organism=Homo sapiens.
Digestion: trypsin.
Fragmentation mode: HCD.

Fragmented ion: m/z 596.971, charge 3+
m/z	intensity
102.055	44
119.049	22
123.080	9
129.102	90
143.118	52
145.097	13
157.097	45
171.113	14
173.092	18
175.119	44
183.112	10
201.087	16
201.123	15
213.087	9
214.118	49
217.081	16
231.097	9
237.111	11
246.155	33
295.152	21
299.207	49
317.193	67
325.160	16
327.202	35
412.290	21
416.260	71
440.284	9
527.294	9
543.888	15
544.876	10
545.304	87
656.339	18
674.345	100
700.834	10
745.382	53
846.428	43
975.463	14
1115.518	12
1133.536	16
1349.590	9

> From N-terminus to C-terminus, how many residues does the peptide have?
It has 18 residues.

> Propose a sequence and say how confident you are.
* GVGIISEGTETAEEVAAR - 99%

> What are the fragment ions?
102.055 → E immonium
129.102 → a2
143.118 → int. GI-28
145.097 → int. TA-28
157.097 → b2
171.113 → int. GI
173.092 → int. TA
175.119 → y1
183.112 → int. IS-18
201.087 → int. AE
201.123 → int. IS
213.087 → int. TE-18
214.118 → b3
217.081 → int. SE
231.097 → int. TE
246.155 → y2
299.207 → a4
317.193 → y3
327.202 → b4
412.290 → a5
416.260 → y4
440.284 → b5
527.294 → y5-18
545.304 → y5
656.339 → y6-18
674.345 → y6
745.382 → y7
846.428 → y8
975.463 → y9
1133.536 → y11

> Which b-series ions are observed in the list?
b2, b3, b4 and b5.

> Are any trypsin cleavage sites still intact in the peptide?
Zero.

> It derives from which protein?
Sodium/potassium-transporting ATPase subunit alpha-4 (ATP1A4, Q13733), residues 636 to 653.